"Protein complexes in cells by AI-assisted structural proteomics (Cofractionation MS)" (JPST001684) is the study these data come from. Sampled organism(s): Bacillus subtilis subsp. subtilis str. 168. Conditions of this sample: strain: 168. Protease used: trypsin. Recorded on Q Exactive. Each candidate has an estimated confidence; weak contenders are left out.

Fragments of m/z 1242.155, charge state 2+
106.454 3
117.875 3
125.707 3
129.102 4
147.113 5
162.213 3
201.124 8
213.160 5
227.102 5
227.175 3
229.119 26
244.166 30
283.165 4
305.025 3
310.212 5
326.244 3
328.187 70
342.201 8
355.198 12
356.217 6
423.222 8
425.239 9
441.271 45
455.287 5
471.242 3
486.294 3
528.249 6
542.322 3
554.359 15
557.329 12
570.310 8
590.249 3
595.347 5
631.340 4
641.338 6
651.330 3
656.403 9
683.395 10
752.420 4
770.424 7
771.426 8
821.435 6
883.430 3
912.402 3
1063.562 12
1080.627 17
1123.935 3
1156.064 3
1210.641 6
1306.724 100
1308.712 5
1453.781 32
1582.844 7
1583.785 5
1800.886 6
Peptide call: DLVILESMEFPEPVIDVAIEPK
Probability correct: 99%
Matched intensity: 82%
Backbone bonds with an ion: 16 of 21
Precursor neutral mass: 2482.295 Da
Stretches of unproven order: D1-L2, P11-E12, P13-I15, I19-E20
Assigned peaks: y1-H2O at 129.102 | y1 at 147.113 | a2 at 201.124 | internal LV at 213.160 | internal PE at 227.102 | internal IL at 227.175 | b2 at 229.119 | y2 at 244.166 | internal PVI at 310.212 | internal LVI at 326.244 | b3 at 328.187 | y3-H2O at 355.198 | internal ILE at 356.217 | internal PEPV at 423.222 | internal PVID at 425.239 | b4 at 441.271 | internal VILE at 455.287 | y4 at 486.294 | b5 at 554.359 | y5 at 557.329 | internal PVIDVA at 595.347 | internal PEPVID at 651.330 | y6 at 656.403 | b6 at 683.395 | b7-H2O at 752.420 | b7 at 770.424 | y7 at 771.426 | y10 at 1080.627 | y12 at 1306.724 | y13 at 1453.781 | y14 at 1582.844 | y16 at 1800.886